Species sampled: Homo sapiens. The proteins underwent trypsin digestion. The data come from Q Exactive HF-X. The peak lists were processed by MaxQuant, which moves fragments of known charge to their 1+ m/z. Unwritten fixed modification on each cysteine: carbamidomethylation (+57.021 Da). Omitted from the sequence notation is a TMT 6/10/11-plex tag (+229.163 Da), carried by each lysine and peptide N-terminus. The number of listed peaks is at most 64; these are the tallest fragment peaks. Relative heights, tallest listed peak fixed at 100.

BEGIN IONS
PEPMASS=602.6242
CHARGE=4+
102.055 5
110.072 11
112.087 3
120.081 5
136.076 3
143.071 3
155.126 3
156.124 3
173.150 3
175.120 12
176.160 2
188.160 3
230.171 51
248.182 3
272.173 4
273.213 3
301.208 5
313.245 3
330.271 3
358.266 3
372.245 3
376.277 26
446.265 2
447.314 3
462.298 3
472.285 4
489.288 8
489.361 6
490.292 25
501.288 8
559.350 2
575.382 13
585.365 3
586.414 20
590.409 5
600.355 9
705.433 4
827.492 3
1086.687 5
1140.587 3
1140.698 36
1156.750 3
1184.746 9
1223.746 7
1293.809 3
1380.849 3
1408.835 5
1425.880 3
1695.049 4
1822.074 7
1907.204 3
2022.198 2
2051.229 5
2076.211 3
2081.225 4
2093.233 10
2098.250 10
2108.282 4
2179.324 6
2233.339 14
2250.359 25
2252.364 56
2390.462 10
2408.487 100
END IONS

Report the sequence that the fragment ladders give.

The neutral mass of the precursor (m/z 602.6242, 4+) is 2406.468 Da.

y series, reading in from the C-terminus, initial value water plus a proton (19.018):
y1 376.277: +357.259 = K(+229.16)
y2 489.361: +113.084 = L/I
y3 586.414: +97.053 = P
y? 1086.687: +500.273 = an unread stretch
y? 1223.746: +137.059 = H
y? 1695.049: +471.303 = possibly K(+229.16) + N (order not shown)
y? 1907.204: +212.155 = possibly L/I + V (order not shown)
MH+ exceeds the last y ion by 500.27, corresponding to an unread stretch

b series read N-terminus first; origin at a proton (1.007):
b1 301.208: +300.201 = A with the terminal +229.16
b2 372.245: +71.037 = A
b3 501.288: +129.043 = E
b4 600.355: +99.067 = V
b6 827.492: +227.137 = possibly A + R, or L/I + N, or Q + V (order not shown)
b7 1184.746: +357.254 = K(+229.16)
b9 1408.835: +224.089 = possibly H + S (order not shown)
b? 1822.074: +413.239 = an unread stretch
From the last b ion to the whole peptide (MH+ - H2O): 567.39 = an unread stretch

Between the cleavages of b 600.355 and y 1695.049, by the precursor mass: 113.08 = L/I
Between the cleavages of b 827.492 and y 1695.049, by the precursor mass: 114.06 = N
Between the cleavages of b 1408.835 and y 1086.687, by the precursor mass: 87.04 = S

From these steps alone: AAEVLNKHS[413.239]PLK. Read L as L or I.

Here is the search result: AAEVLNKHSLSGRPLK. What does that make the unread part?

413.239 = LSGR (calculated 413.239)
Whole peptide: calculated 2406.468 Da, measured 2406.468.

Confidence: 99%
Annotation: 230.171 [intact tag], 376.277 [y1], 586.414 [y3], 110.072 [immonium H], 1184.746 [b7], 600.355 [b4], 501.288 [b3], 1822.074 [b13], 1223.746 [y9], 489.361 [y2], 1086.687 [y8], 1408.835 [b9], 102.055 [immonium E], 301.208 [b1], 1695.049 [y11], 112.087 [immonium R-17], 358.266 [y1-18], 273.213 [a1], 372.245 [b2], 827.492 [b6], 1380.849 [a9], 1907.204 [y13], 1156.750 [a7]